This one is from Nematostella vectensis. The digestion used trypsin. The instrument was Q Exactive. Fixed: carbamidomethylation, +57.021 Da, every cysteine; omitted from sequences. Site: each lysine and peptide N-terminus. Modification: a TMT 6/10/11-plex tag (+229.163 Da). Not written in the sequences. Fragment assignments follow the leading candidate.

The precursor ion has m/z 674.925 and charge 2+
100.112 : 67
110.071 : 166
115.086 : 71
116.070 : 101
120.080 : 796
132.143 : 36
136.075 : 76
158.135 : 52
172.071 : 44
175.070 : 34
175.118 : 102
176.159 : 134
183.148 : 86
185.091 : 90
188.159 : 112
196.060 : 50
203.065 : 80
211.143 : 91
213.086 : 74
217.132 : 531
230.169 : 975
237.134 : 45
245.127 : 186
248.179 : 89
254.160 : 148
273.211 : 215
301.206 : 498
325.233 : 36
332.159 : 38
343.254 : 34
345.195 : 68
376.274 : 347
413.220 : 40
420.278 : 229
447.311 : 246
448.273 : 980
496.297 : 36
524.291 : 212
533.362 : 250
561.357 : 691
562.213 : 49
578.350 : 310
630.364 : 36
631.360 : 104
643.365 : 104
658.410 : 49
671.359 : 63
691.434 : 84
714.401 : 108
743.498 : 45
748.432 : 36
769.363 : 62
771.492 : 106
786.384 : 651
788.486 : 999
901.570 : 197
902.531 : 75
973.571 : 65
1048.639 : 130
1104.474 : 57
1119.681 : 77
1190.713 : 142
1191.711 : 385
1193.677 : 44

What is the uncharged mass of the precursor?
1347.835 Da, found by subtracting 1.00728 from the m/z and multiplying the difference by 2.

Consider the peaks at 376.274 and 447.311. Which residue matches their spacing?
The spacing of 71.037 matches alanine (A), whose residue mass is 71.037.

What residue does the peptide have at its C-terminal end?
Lysine [K].

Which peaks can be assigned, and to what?
120.080,imm F
183.148,int(LP-CO)
211.143,int(LP)
230.169,whole tag
273.211,a1
301.206,b1
376.274,y1
413.220,int(PIMA)
420.278,a2
447.311,y2
448.273,b2
533.362,a3
561.357,b3
578.350,y3
658.410,b4
691.434,y4
743.498,a5
771.492,b5
788.486,y5
901.570,y6
902.531,b6
973.571,b7
1048.639,y7

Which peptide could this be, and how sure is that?
AFLPIMAK
Match confidence: near certain, 99%

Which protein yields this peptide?
Glucosyltransferase 24 catalytic domain-containing protein (NEMVEDRAFT_v1g135928, A7SWY1), residues 61 to 68 (not unique: other genes encoding it, 1).

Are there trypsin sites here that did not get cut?
No.

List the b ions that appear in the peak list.
b1, b2, b3, b4, b5, b6 and b7.

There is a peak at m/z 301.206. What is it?
m/z 301.206 is labelled b1, which refers to the first residue (A), charge 1+.